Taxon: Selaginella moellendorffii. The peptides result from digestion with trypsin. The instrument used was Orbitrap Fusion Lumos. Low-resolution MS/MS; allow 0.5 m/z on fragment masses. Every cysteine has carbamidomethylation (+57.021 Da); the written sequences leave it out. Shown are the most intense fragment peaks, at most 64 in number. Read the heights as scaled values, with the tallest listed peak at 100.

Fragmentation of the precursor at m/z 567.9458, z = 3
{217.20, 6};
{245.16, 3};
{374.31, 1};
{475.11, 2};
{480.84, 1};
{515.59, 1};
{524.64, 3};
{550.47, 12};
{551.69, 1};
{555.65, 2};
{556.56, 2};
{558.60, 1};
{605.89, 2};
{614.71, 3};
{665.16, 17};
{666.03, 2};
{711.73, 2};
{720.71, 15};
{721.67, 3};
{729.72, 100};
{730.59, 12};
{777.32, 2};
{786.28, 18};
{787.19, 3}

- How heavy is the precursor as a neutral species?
  Subtract 1.00728 from the m/z and multiply the result by 3: 1700.816 Da.

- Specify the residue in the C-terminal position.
  K (lysine).

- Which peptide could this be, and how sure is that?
  MIETQPTDRDDRPK [high]

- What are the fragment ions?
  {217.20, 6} [a(2)];
{245.16, 3} [b(2)];
{374.31, 1} [unknown];
{475.11, 2} [unknown];
{480.84, 1} [unknown];
{515.59, 1} [unknown];
{524.64, 3} [y(13)^3+];
{550.47, 12} [y(9)^2+];
{551.69, 1} [unknown];
{555.65, 2} [unknown];
{556.56, 2} [unknown];
{558.60, 1} [unknown];
{605.89, 2} [unknown];
{614.71, 3} [y(10)^2+];
{665.16, 17} [y(11)^2+];
{666.03, 2} [unknown];
{711.73, 2} [unknown];
{720.71, 15} [unknown];
{721.67, 3} [unknown];
{729.72, 100} [y(12)^2+ or b(12)^2+];
{730.59, 12} [unknown];
{777.32, 2} [unknown];
{786.28, 18} [y(6) or y(13)^2+];
{787.19, 3} [unknown]

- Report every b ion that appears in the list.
  b2.

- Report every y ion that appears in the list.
  y9, y10, y11 and y13.